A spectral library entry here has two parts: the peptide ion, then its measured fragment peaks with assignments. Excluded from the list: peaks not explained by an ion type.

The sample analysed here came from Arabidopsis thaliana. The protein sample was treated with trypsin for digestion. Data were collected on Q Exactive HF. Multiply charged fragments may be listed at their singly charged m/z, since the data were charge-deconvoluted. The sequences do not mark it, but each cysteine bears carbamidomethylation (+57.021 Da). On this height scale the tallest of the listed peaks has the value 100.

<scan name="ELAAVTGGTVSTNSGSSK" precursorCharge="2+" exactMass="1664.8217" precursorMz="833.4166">
<mz_values>129.102 143.081 171.113 201.123 215.139 225.123 242.149 243.133 256.165 272.160 296.160 314.170 343.197 355.234 357.213 367.198 378.197 385.208 456.280 465.229 466.269 484.275 567.312 579.272 585.321 680.322 703.344 767.352 866.420 967.466 1024.488 1063.497 1081.512 1164.552 1165.537 1182.558 1263.607 1281.626 1352.663 1423.692</mz_values>
<intensity_values>2.5 2.2 1.9 3.8 14.1 2.6 4.3 14.0 2.7 2.3 23.9 28.4 4.1 1.8 4.9 21.4 3.0 32.3 8.9 4.8 4.0 9.4 5.2 5.6 2.8 7.6 2.0 25.5 12.5 9.1 19.3 4.7 51.3 6.3 3.5 100.0 3.0 25.8 11.5 5.3</intensity_values>
<ann>"y1-H2O" "internal AA" "internal AV" "internal VT" "a2" "b2-H2O" "internal AAV" "b2" "internal LAA" "internal AVT" "b3-H2O" "b3" "internal AAVT" "internal LAAV" "a4" "b4-H2O" "y4" "b4" "a5" "y5" "b5-H2O" "b5" "b6-H2O" "y6" "b6" "y7" "y16-H2O²⁺" "y8" "y9" "y10" "y11" "y12-H2O" "y12" "y13-H2O" "y13-NH3" "y13" "y14-H2O" "y14" "y15" "y16"</ann>
</scan>
Match probability: 0.99